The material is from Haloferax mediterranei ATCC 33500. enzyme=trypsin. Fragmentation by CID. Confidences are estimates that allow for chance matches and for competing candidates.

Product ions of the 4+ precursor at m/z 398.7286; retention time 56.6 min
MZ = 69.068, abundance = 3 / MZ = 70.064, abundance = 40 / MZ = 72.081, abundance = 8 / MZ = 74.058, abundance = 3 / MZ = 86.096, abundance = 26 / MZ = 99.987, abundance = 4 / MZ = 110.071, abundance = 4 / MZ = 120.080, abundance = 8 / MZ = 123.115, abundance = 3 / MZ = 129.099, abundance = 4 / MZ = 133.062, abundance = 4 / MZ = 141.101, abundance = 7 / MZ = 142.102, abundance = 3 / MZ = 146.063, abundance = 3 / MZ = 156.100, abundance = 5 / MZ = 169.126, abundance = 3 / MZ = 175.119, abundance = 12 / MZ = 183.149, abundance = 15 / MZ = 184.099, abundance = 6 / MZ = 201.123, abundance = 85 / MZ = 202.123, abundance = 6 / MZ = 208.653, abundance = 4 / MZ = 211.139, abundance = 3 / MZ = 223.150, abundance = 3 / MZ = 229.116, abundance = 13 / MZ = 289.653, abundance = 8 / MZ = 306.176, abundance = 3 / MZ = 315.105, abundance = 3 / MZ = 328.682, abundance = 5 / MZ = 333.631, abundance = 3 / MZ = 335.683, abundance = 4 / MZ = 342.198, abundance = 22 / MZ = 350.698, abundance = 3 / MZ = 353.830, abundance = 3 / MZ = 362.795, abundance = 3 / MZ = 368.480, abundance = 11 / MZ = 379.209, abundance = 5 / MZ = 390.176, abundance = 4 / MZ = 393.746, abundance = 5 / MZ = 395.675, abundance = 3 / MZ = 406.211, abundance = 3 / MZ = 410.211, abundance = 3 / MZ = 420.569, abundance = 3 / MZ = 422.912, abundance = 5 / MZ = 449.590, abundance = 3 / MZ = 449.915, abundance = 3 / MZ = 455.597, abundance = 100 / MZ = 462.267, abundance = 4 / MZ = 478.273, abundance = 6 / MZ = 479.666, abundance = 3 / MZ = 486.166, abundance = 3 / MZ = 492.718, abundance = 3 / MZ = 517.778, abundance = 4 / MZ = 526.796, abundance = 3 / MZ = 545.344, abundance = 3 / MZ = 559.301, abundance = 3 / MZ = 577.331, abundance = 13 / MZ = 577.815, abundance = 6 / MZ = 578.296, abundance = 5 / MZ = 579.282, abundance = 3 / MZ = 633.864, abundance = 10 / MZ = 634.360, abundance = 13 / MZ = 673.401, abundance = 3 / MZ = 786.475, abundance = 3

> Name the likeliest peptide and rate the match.
DIPLTEHIQELKR
Match probability: 0.99
Not ruled out: none close

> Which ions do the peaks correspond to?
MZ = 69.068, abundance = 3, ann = n/a / MZ = 70.064, abundance = 40, ann = immonium P / MZ = 72.081, abundance = 8, ann = n/a / MZ = 74.058, abundance = 3, ann = n/a / MZ = 86.096, abundance = 26, ann = immonium L/I / MZ = 99.987, abundance = 4, ann = n/a / MZ = 110.071, abundance = 4, ann = immonium H / MZ = 120.080, abundance = 8, ann = n/a / MZ = 123.115, abundance = 3, ann = n/a / MZ = 129.099, abundance = 4, ann = n/a / MZ = 133.062, abundance = 4, ann = n/a / MZ = 141.101, abundance = 7, ann = n/a / MZ = 142.102, abundance = 3, ann = n/a / MZ = 146.063, abundance = 3, ann = n/a / MZ = 156.100, abundance = 5, ann = n/a / MZ = 169.126, abundance = 3, ann = n/a / MZ = 175.119, abundance = 12, ann = y1 / MZ = 183.149, abundance = 15, ann = n/a / MZ = 184.099, abundance = 6, ann = n/a / MZ = 201.123, abundance = 85, ann = a2 / MZ = 202.123, abundance = 6, ann = n/a / MZ = 208.653, abundance = 4, ann = y3^2 / MZ = 211.139, abundance = 3, ann = n/a / MZ = 223.150, abundance = 3, ann = n/a / MZ = 229.116, abundance = 13, ann = b2 / MZ = 289.653, abundance = 8, ann = n/a / MZ = 306.176, abundance = 3, ann = n/a / MZ = 315.105, abundance = 3, ann = n/a / MZ = 328.682, abundance = 5, ann = n/a / MZ = 333.631, abundance = 3, ann = n/a / MZ = 335.683, abundance = 4, ann = n/a / MZ = 342.198, abundance = 22, ann = n/a / MZ = 350.698, abundance = 3, ann = n/a / MZ = 353.830, abundance = 3, ann = n/a / MZ = 362.795, abundance = 3, ann = n/a / MZ = 368.480, abundance = 11, ann = n/a / MZ = 379.209, abundance = 5, ann = HIQ internal / MZ = 390.176, abundance = 4, ann = n/a / MZ = 393.746, abundance = 5, ann = y6^2 / MZ = 395.675, abundance = 3, ann = n/a / MZ = 406.211, abundance = 3, ann = n/a / MZ = 410.211, abundance = 3, ann = n/a / MZ = 420.569, abundance = 3, ann = n/a / MZ = 422.912, abundance = 5, ann = y10^3 / MZ = 449.590, abundance = 3, ann = n/a / MZ = 449.915, abundance = 3, ann = n/a / MZ = 455.597, abundance = 100, ann = n/a / MZ = 462.267, abundance = 4, ann = n/a / MZ = 478.273, abundance = 6, ann = n/a / MZ = 479.666, abundance = 3, ann = n/a / MZ = 486.166, abundance = 3, ann = n/a / MZ = 492.718, abundance = 3, ann = n/a / MZ = 517.778, abundance = 4, ann = n/a / MZ = 526.796, abundance = 3, ann = y8^2 / MZ = 545.344, abundance = 3, ann = y4 / MZ = 559.301, abundance = 3, ann = n/a / MZ = 577.331, abundance = 13, ann = n/a / MZ = 577.815, abundance = 6, ann = n/a / MZ = 578.296, abundance = 5, ann = PLTEH internal / MZ = 579.282, abundance = 3, ann = n/a / MZ = 633.864, abundance = 10, ann = y10^2 / MZ = 634.360, abundance = 13, ann = y10^2 M+1 / MZ = 673.401, abundance = 3, ann = y5 / MZ = 786.475, abundance = 3, ann = y6

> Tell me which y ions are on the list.
y1, y3, y4, y5, y6, y8 and y10.

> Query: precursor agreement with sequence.
The calculated value is m/z 398.7255, and the resulting error is +7.7 ppm.

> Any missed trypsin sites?
Yes: after K12 (1 in all).